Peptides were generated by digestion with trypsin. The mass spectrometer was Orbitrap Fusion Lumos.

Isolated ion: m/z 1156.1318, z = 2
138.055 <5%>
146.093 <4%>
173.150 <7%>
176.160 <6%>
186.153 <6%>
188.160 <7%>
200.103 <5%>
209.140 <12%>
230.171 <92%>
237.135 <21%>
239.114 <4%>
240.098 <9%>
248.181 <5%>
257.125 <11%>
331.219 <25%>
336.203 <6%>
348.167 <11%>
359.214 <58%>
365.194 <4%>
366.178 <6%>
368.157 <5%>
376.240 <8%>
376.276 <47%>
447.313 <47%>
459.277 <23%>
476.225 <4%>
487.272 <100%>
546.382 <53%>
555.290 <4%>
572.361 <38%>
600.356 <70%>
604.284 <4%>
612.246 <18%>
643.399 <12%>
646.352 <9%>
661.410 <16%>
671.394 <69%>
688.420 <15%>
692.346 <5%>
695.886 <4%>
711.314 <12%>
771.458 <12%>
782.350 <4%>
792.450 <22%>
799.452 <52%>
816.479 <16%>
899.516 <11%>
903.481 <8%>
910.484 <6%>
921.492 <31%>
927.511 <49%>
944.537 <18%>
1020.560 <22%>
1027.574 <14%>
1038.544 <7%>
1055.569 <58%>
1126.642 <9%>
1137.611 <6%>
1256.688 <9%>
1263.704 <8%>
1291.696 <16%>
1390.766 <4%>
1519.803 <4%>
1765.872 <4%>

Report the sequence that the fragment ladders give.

The 2+ precursor at m/z 1156.1318 corresponds to a neutral mass of 2310.249 Da.

y ladder, read from the C-terminal end, beginning with water plus a proton (19.018):
y1 376.276: +357.258 = K(+229.16)
y2 447.313: +71.037 = A
y3 546.382: +99.069 = V
y4 661.410: +115.028 = D
y5 792.450: +131.040 = M
y6 921.492: +129.042 = E
y7 1020.560: +99.068 = V
y9 1256.688: +236.128 = a gap that may be H + V (this step gives no order)
Difference between MH+ and the last y ion: 1054.57 = a stretch of undetermined residues

Here is the b series, read from the N-terminus and starting from a proton (1.007):
b1 359.214: +358.207 = E with the terminal +229.16
b2 487.272: +128.058 = Q
b3 600.356: +113.084 = L/I
b4 671.394: +71.038 = A
b5 799.452: +128.058 = Q
b6 927.511: +128.059 = Q
b7 1055.569: +128.058 = Q
b9 1291.696: +236.127 = a gap that may be H + V (this step gives no order)
b10 1390.766: +99.070 = V
b11 1519.803: +129.037 = E
b13 1765.872: +246.069 = a gap that may be D + M (this step gives no order)
Difference between MH+ less water and the last b ion: 527.37 = a stretch of undetermined residues

Reading, N- to C-terminus: (tmt)-EQLAQQQ<gap 236.127>VEMDVAK(tmt) (unresolved stretches are given as masses). Each L may be isoleucine.

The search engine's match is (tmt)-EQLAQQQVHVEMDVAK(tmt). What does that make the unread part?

VH accounts for the 236.127 gap (calc. 236.127).
Total: 2310.241 Da calculated, 2310.249 Da from the precursor.

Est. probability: 0.99
Fragment matches:
m/z 376.276: y1
m/z 447.313: y2
m/z 546.382: y3
m/z 661.410: y4
m/z 792.450: y5
m/z 921.492: y6
m/z 1020.560: y7
m/z 1256.688: y9
m/z 359.214: b1
m/z 487.272: b2
m/z 600.356: b3
m/z 671.394: b4
m/z 799.452: b5
m/z 927.511: b6
m/z 1055.569: b7
m/z 1291.696: b9
m/z 646.352: b9(2+)
m/z 1390.766: b10
m/z 695.886: b10(2+)
m/z 1519.803: b11
m/z 1765.872: b13
m/z 643.399: y4-H2O
m/z 903.481: y6-H2O
m/z 910.484: b6-NH3
m/z 1038.544: b7-NH3
m/z 1137.611: b8-NH3
m/z 331.219: a1
m/z 459.277: a2
m/z 572.361: a3
m/z 771.458: a5
m/z 899.516: a6
m/z 1027.574: a7
m/z 1263.704: a9
m/z 200.103: int. AQ
m/z 209.140: int. VH-CO
m/z 237.135: int. VH
m/z 257.125: int. QQ
m/z 336.203: int. VHV
m/z 348.167: int. HVE-H2O
m/z 365.194: int. QVH
m/z 366.178: int. HVE
m/z 230.171: tag ion